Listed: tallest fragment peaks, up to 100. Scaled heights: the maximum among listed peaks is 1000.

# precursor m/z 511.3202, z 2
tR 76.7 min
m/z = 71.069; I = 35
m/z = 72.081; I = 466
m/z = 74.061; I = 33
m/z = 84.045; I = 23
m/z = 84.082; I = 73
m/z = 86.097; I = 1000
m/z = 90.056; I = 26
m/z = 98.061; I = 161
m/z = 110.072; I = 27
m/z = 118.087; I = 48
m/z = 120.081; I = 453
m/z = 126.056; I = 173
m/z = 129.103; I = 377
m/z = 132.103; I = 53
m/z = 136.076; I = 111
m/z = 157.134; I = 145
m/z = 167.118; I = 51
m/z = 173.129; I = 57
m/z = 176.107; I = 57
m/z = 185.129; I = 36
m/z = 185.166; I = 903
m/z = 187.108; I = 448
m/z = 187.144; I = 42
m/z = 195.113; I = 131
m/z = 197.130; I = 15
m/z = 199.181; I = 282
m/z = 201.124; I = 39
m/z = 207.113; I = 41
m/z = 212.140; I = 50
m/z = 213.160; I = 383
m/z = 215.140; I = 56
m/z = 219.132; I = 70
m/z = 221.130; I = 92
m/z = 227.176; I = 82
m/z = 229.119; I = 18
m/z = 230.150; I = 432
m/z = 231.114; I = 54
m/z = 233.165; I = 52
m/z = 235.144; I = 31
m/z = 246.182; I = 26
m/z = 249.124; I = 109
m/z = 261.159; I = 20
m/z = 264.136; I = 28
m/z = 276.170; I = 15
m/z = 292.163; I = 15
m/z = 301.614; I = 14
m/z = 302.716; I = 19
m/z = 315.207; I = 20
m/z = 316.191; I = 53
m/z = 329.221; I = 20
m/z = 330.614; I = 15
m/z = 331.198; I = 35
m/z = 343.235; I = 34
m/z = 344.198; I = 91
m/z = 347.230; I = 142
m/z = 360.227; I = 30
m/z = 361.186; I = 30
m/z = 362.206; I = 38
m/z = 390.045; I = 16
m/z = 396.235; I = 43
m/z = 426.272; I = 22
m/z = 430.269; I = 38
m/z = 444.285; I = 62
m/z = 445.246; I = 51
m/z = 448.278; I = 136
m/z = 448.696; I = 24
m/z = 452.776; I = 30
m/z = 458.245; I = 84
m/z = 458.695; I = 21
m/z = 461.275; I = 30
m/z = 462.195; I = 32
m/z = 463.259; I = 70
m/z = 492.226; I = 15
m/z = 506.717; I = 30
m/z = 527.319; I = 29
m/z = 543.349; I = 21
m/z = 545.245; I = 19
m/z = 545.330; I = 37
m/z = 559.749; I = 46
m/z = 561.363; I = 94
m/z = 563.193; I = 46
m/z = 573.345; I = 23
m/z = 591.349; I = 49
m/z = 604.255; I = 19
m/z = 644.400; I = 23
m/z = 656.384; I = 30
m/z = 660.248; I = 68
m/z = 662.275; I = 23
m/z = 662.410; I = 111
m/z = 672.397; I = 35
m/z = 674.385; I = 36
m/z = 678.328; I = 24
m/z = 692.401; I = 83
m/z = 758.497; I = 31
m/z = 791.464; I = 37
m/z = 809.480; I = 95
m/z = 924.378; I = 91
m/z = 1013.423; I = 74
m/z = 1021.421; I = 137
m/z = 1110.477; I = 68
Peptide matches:
#1 VLFTITKTV 0.99
Chemical formula: C49H84N10O13
Calculated mass: 1020.6219 Da
Error: +3.8 ppm
Protein's organism: Homo sapiens
Order taken from the database: V1-L2
Marked peaks:
ion	m/z
y1	118.087
y2	219.132
y3	347.230
y4	448.278
y5	561.363
y6	662.410
y7	809.480
b2	213.160
b3	360.227
b4	461.275
b8++	452.776
y2-H2O	201.124
y3-H2O	329.221
y4-H2O	430.269
y5-H2O	543.349
y6-H2O	644.400
y7-H2O	791.464
y7-H2O++	396.235
a2	185.166
int TI-CO	187.144
int TI-H2O	197.130
int TK-H2O	212.140
int TI	215.140
int FT-CO	221.130
int TK	230.150
int FT-H2O	231.114
int LF-CO	233.165
int FT	249.124
int LF	261.159
int TKT	331.198
int ITK	343.235
int LFT-H2O	344.198
int LFT	362.206
int TITK	444.285
int FTIT	463.259
V immonium	72.081
T immonium	74.061
K-NH3 immonium	84.082
L/I immonium	86.097
F immonium	120.081

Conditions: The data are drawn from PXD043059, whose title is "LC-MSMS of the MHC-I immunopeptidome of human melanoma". Organism of origin: Homo sapiens. There was no protease digestion in this experiment. The mass spectrometer used for acquisition was orbitrap.